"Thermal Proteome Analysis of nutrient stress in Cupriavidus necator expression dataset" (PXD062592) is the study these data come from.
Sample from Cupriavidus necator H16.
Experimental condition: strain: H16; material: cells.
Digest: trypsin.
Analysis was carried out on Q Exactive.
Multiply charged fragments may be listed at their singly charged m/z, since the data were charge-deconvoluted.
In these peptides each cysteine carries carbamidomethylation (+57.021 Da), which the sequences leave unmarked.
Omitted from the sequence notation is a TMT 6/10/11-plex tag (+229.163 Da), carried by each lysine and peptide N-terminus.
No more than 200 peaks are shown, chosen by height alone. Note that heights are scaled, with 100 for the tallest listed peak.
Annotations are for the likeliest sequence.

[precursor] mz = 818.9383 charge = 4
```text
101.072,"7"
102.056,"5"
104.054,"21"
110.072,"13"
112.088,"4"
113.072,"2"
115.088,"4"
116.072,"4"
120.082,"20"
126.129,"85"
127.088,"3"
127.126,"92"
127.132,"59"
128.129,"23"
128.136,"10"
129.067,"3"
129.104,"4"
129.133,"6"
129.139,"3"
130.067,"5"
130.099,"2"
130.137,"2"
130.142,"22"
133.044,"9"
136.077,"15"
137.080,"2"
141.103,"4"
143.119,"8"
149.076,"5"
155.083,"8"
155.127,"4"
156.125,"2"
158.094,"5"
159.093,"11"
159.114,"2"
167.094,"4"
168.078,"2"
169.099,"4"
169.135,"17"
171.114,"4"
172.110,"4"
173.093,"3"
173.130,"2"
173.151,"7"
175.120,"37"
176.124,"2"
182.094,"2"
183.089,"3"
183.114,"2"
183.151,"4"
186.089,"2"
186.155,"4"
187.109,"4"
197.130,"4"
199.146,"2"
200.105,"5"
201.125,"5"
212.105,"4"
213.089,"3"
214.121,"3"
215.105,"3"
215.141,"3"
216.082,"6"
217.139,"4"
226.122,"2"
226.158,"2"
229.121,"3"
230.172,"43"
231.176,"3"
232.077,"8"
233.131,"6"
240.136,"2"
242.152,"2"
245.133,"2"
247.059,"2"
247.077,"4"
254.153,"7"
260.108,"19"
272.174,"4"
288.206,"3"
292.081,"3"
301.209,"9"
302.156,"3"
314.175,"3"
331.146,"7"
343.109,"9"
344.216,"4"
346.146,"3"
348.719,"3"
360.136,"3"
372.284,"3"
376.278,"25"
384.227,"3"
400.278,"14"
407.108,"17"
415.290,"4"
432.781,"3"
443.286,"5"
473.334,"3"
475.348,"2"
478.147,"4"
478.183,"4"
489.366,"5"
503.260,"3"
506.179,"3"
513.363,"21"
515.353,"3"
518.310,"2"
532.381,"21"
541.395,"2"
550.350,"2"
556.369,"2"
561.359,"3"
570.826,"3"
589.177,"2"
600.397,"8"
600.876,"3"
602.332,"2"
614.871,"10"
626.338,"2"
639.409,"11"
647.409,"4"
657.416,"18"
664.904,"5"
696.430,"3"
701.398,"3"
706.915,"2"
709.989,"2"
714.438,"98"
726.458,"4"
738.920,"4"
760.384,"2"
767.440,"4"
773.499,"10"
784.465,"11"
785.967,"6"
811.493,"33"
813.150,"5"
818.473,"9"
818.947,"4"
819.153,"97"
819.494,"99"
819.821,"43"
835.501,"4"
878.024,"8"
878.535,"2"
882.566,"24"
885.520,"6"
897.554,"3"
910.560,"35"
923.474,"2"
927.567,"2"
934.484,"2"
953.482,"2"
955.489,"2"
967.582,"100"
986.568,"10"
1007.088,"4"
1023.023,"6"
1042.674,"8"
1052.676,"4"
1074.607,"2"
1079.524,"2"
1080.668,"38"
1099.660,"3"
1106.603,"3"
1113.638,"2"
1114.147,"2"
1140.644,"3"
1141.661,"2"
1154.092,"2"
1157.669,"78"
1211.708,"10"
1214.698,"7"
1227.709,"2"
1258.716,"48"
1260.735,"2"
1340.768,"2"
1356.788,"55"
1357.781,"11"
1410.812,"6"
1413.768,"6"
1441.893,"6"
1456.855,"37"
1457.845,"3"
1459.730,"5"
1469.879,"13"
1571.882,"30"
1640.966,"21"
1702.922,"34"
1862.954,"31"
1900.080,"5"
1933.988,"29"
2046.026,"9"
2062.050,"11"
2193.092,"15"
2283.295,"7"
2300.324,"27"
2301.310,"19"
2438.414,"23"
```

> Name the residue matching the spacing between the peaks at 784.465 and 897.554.
The gap comes to 113.089. The residue that fits is leucine or isoleucine (L/I), residue mass 113.084.

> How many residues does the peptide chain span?
Peptide length = 26 residues.

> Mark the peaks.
{"376.278": "y1", "532.381": "y2", "647.409": "y3", "784.465": "y4", "897.554": "y5", "1157.669": "y7", "1258.716": "y8", "1456.855": "y10", "1571.882": "y11", "1702.922": "y12", "1862.954": "y13", "1933.988": "y14", "2062.050": "y15", "2193.092": "y16", "301.209": "b1", "400.278": "b2", "513.363": "b3", "600.397": "b4", "657.416": "b5", "714.438": "b6", "811.493": "b7", "910.560": "b8", "967.582": "b9", "1080.668": "b10", "1211.708": "b11", "1410.812": "b13", "515.353": "y2-NH3", "767.440": "y4-NH3", "384.227": "y4-NH3^2", "1140.644": "y7-NH3", "570.826": "y7-NH3^2", "1340.768": "y9-NH3", "923.474": "y13-NH3^2", "1023.023": "y15-NH3^2", "639.409": "b5-H2O", "696.430": "b6-H2O", "372.284": "a2", "882.566": "a8", "1052.676": "a10", "818.947": "parent^4", "127.088": "GP-CO internal", "143.119": "GI-CO internal", "155.083": "GP internal", "169.135": "PV-CO internal", "171.114": "GI internal", "172.110": "QA-CO internal", "173.130": "LS-CO internal", "183.114": "LS-H2O internal", "187.109": "DV-CO internal", "197.130": "PV internal", "199.146": "VV internal", "200.105": "QA internal", "201.125": "LS internal", "212.105": "GGP internal", "215.105": "DV internal", "217.139": "IM-CO internal", "232.077": "AC internal", "245.133": "IM internal", "247.077": "MD internal", "254.153": "GPV internal", "260.108": "MQ internal", "292.081": "CM internal", "302.156": "GIM internal", "314.175": "DVV internal", "331.146": "MQA internal", "346.146": "MDV internal", "360.136": "QAC internal", "407.108": "CMD internal", "478.147": "ACMD internal", "506.179": "CMDV internal", "626.338": "PVGIMQ internal", "101.072": "imm. Q", "104.054": "imm. M", "110.072": "imm. H", "112.088": "imm. R-NH3", "133.044": "imm. C(cam)", "136.077": "imm. Y", "230.172": "intact tag", "126.129": "reporter ion", "127.126": "reporter ion", "127.132": "reporter ion", "128.129": "reporter ion", "128.136": "reporter ion", "129.133": "reporter ion", "129.139": "reporter ion", "130.137": "reporter ion", "130.142": "reporter ion", "137.080": "imm. Y+i", "231.176": "intact tag+i"}

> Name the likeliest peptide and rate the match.
AVLSGGPVGIMQACMDVVTPYIHDRK (high, 99%)